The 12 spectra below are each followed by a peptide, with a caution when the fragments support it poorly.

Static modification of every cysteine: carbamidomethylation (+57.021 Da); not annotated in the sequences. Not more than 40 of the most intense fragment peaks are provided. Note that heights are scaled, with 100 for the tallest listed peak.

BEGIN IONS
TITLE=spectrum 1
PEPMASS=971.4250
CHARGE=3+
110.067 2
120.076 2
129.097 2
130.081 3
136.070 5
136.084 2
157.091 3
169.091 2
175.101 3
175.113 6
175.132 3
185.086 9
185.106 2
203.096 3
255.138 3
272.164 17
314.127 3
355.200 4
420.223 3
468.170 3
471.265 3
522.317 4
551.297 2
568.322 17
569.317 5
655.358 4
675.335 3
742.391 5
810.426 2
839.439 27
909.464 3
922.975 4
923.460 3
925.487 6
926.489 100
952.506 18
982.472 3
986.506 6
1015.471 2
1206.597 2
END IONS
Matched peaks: {"839.439": "y8+", "568.322": "y5+", "986.506": "y9+", "742.391": "y7+", "655.358": "y6+", "471.265": "y4+", "420.223": "y8++", "1015.471": "y19++", "1206.597": "y11+", "551.297": "y5-NH3+"}
Proposed peptide: T[Phospho]TENGTPTPSAHQTSN[Deamidated]GYFPSSPPAQR selected as M+1
Probability correct: 0.65
Not ruled out: T[Phospho]TEN[Deamidated]GTPTPSAHQTSNGYFPSSPPAQR selected as M+1 - 0.05; other - 0.30
Observed mass: 2911.253 Da (M+1 peak)

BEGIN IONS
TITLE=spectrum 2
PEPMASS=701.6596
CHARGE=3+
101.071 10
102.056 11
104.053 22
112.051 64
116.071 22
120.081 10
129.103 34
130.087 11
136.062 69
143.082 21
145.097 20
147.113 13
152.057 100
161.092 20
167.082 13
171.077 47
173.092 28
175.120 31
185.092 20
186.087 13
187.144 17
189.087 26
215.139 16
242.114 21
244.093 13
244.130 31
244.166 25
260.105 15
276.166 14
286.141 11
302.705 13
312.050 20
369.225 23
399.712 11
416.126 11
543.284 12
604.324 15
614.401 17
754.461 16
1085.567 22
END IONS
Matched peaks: {"171.077": "b2-H2O+", "175.120": "y1+", "189.087": "b2+", "1085.567": "y10-H3PO4+", "242.114": "b3-H2O+", "161.092": "a2+", "614.401": "y5+", "754.461": "y7-H3PO4+", "276.166": "y2+", "543.284": "y10-H3PO4++", "102.056": "E immonium"}
Proposed peptide: STANETTTLTDDAS[Phospho]PIKTR selected as M+1
Probability correct: 0.65
Not ruled out: other - 0.35
Observed mass: 2101.957 Da (M+1 peak)

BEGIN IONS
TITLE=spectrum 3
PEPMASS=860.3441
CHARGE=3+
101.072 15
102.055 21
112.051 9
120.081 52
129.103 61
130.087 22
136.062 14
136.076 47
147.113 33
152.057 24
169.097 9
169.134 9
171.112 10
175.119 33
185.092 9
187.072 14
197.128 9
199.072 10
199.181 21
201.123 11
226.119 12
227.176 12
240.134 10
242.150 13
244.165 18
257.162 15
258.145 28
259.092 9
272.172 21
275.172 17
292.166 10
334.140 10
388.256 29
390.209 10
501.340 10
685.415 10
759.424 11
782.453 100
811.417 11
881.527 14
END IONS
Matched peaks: {"129.103": "y1-H2O+", "120.081": "F immonium", "136.076": "Y immonium", "147.113": "y1+", "388.256": "y3+", "258.145": "y2-NH3+", "130.087": "y1-NH3+", "102.055": "a1+", "275.172": "y2+", "257.162": "y2-H2O+", "101.072": "Q immonium", "187.072": "b2+", "759.424": "y6+", "501.340": "y4+", "334.140": "b3+"}
Proposed peptide: EGFYKS[Phospho]DSDLGDES[Phospho]EEEILQK selected as M+1
Probability correct: 0.30
Not ruled out: EGFYKSDS[Phospho]DLGDES[Phospho]EEEILQK selected as M+1 - 0.30; EGFYKS[Phospho]DS[Phospho]DLGDESEEEILQK selected as M+1 - 0.15; other - 0.25
Observed mass: 2578.010 Da (M+1 peak)

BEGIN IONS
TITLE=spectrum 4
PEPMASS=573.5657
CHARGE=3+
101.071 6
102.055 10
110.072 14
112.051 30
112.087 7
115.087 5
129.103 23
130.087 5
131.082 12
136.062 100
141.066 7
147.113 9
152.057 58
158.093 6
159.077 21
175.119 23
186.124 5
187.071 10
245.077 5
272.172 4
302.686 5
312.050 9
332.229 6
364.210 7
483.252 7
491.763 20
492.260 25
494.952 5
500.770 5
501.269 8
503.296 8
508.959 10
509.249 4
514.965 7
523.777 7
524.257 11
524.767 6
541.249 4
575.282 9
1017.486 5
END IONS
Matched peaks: {"129.103": "y1-H2O+", "159.077": "b2+", "131.082": "a2+", "102.055": "E immonium", "147.113": "y1+", "141.066": "b2-H2O+", "332.229": "y3+", "1017.486": "y10-H3PO4+", "130.087": "y1-NH3+", "509.249": "y10-H3PO4++"}
Proposed peptide: TGEADEGS[Phospho]EDDSIGKK selected as M+1
Probability correct: 0.45
Not ruled out: TGEADEGSEDDS[Phospho]IGKK selected as M+1 - 0.45
Observed mass: 1717.675 Da (M+1 peak)

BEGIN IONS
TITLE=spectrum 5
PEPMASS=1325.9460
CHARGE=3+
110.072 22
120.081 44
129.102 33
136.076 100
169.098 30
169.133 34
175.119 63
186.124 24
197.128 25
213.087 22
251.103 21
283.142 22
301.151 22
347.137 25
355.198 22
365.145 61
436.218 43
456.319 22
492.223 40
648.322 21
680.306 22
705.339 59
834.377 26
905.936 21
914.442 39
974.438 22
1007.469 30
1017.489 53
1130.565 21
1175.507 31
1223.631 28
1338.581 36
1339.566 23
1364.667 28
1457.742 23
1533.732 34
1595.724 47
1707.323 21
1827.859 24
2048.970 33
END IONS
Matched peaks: {"136.076": "Y immonium", "175.119": "y1+", "365.145": "b3+", "705.339": "y7+", "1595.724": "y16-H3PO4+", "120.081": "F immonium", "492.223": "y4+", "914.442": "b17++", "1338.581": "y13-H3PO4+", "169.133": "internal-PV-CO", "2048.970": "y21-H3PO4+", "1175.507": "y12-H3PO4+", "1223.631": "b11+", "834.377": "y8+", "347.137": "b3-H2O+", "197.128": "internal-PV", "1827.859": "b17+", "1457.742": "b13+", "213.087": "internal-PD", "110.072": "H immonium", "355.198": "internal-PVSA", "974.438": "y10-H3PO4+", "283.142": "internal-SNV-H2O", "680.306": "b6-H2O+", "301.151": "internal-SNV", "905.936": "b17-NH3++", "251.103": "b2+", "648.322": "y6+"}
Proposed peptide: YSNVSFIGAQRPHGTPDPVSAVGSLYSNAS[Phospho]EGGVGMER selected as M+2
Probability correct: 0.80
Not ruled out: YSNVSFIGAQRPHGTPDPVSAVGSLYS[Phospho]NASEGGVGMER selected as M+2 - 0.05
Observed mass: 3974.816 Da (M+2 peak)

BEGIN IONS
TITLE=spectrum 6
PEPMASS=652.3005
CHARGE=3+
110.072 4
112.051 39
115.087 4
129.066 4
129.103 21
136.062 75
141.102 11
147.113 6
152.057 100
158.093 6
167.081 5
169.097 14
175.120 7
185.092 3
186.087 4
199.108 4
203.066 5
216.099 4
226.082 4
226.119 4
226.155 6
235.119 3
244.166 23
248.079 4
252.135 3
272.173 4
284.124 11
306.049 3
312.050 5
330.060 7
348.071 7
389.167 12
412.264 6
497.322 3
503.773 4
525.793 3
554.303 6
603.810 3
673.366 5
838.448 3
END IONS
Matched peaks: {"244.166": "y2+", "129.103": "y1-H2O+", "226.155": "y2-H2O+", "147.113": "y1+"}
Proposed peptide: QRTDSVMS[Phospho]AENADKPPK selected as M+1
Probability correct: 0.20
Not ruled out: QRTDS[Phospho]VMSAENADKPPK selected as M+1 - 0.15; QRT[Phospho]DSVMSAENADKPPK selected as M+1 - 0.05; other - 0.60
Observed mass: 1953.880 Da (M+1 peak)

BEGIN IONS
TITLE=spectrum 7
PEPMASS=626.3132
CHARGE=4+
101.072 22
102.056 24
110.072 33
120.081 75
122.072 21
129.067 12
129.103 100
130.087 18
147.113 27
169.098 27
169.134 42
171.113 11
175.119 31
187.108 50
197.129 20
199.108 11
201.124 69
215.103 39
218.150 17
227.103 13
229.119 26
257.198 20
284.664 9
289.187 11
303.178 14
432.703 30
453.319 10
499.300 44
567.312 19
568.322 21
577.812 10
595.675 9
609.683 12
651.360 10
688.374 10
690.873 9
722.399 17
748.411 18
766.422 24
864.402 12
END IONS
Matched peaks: {"129.103": "b2++", "499.300": "y4+", "175.119": "y1+", "432.703": "y7++", "102.056": "E immonium", "766.422": "y7-H3PO4+", "101.072": "Q immonium", "568.322": "y5-H3PO4+", "257.198": "b2+", "303.178": "y2+", "864.402": "y7+", "453.319": "b4+", "690.873": "b12++", "284.664": "y5-H3PO4++"}
Proposed peptide: KKPVPEKVEESEEQPTS[Phospho]PVQR selected as M+1
Probability correct: 0.90
Not ruled out: none
Molecular formula: C104H174N29O40P; Observed mass: 2501.224 Da (M+1 peak)

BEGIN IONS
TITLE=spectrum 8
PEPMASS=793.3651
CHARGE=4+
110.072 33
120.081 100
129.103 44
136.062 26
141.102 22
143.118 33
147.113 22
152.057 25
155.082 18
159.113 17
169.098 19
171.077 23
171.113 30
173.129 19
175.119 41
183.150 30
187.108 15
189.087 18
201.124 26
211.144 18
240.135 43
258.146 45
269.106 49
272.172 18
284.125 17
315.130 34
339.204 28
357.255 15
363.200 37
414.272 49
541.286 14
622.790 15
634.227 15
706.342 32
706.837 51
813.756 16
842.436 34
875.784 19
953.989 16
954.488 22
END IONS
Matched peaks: {"120.081": "F immonium", "269.106": "b2+", "414.272": "y4+", "258.146": "internal-TVG", "129.103": "y1-H2O+", "240.135": "internal-TVG-H2O", "110.072": "H immonium", "147.113": "y1+", "357.255": "y3+"}
Proposed peptide: MHTS[Phospho]PPHSSSSSLSTVDTANDSFTTVGPLK selected as M+2
Probability correct: 0.30
Not ruled out: other - 0.70
Observed mass: 3169.431 Da (M+2 peak)

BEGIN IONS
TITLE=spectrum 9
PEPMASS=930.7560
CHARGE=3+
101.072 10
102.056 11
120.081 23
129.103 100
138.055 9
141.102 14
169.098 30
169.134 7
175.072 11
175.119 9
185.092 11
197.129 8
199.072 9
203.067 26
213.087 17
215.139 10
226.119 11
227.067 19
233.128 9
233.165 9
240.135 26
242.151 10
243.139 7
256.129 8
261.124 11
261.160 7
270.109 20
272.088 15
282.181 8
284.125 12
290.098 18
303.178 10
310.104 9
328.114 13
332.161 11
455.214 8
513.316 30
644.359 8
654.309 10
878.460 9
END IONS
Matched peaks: {"513.316": "y5+", "120.081": "F immonium", "102.056": "a1+", "303.178": "y3+", "878.460": "y8+", "175.119": "y1+", "644.359": "y6+"}
Proposed peptide: EEEEREKLESNGGSGS[Phospho]LSFMPIAGR selected as M+1
Probability correct: 0.20
Not ruled out: EEEEREKLESNGGS[Phospho]GSLSFMPIAGR selected as M+1 - 0.20; EEEEREKLES[Phospho]NGGSGSLSFMPIAGR selected as M+1 - 0.15; other - 0.45
Observed mass: 2789.246 Da (M+1 peak)

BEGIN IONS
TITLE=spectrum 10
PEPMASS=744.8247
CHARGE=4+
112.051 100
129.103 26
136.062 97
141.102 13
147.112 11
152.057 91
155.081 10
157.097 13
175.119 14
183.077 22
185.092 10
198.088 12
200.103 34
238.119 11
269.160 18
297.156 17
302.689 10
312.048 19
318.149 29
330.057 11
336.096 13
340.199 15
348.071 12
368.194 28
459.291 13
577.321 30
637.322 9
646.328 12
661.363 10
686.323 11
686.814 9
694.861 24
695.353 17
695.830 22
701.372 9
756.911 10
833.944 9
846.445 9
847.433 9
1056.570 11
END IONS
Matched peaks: no assignments
Proposed peptide: no peptide assigned
Observed mass: 2975.270 Da

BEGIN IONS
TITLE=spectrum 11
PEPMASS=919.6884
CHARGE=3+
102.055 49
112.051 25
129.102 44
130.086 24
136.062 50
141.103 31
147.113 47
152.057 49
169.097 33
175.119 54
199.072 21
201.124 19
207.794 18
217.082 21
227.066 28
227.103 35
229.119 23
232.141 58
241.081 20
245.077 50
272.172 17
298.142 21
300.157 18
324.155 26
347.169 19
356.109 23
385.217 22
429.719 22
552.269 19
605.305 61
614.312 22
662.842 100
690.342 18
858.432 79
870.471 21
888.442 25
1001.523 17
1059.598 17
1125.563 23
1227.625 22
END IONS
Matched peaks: {"662.842": "y12++", "605.305": "y11-H2O++", "102.055": "E immonium", "147.113": "y1+", "129.102": "y1-H2O+", "324.155": "internal-PPE", "888.442": "y8+", "130.086": "y1-NH3+", "1227.625": "y11+", "614.312": "y11++", "552.269": "internal-PPEID", "300.157": "internal-IDA", "1001.523": "y9+"}
Proposed peptide: CGS[Phospho]DEDEDEEDAPPEIDAQENAIK selected as M+1
Probability correct: 0.60
Not ruled out: other - 0.40
Observed mass: 2756.043 Da (M+1 peak)

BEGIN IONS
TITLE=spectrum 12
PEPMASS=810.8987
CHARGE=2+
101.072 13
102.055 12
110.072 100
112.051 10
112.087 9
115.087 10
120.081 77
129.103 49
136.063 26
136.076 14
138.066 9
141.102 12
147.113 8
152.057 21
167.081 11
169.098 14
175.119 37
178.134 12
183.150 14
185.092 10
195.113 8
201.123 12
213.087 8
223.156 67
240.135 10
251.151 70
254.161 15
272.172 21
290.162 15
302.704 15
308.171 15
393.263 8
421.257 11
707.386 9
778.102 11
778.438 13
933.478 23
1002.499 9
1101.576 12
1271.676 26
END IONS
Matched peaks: {"110.072": "H immonium", "120.081": "F immonium", "251.151": "b2+", "223.156": "a2+", "175.119": "y1+", "1271.676": "y12-H3PO4+", "933.478": "y8+", "290.162": "b3-H2O+", "308.171": "b3+", "101.072": "Q immonium", "102.055": "E immonium", "1101.576": "y10-H3PO4+", "421.257": "b4+", "112.087": "R-NH3 immonium", "1002.499": "y9-H3PO4+", "707.386": "y6+", "393.263": "a4+"}
Proposed peptide: HLGLVS[Phospho]PEFLQGSR selected as M+1
Probability correct: 0.99
Not ruled out: none
Molecular formula: C69H111N20O23P; Observed mass: 1619.783 Da (M+1 peak)

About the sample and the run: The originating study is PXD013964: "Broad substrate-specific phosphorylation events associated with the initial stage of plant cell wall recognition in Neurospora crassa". organism=Neurospora crassa. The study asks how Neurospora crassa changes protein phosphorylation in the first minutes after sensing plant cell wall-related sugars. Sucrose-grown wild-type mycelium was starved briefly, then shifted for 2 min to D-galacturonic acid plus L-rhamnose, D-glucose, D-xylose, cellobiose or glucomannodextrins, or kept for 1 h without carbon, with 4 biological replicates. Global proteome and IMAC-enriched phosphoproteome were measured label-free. The proteins were cleaved with trypsin. Measured on Q Exactive.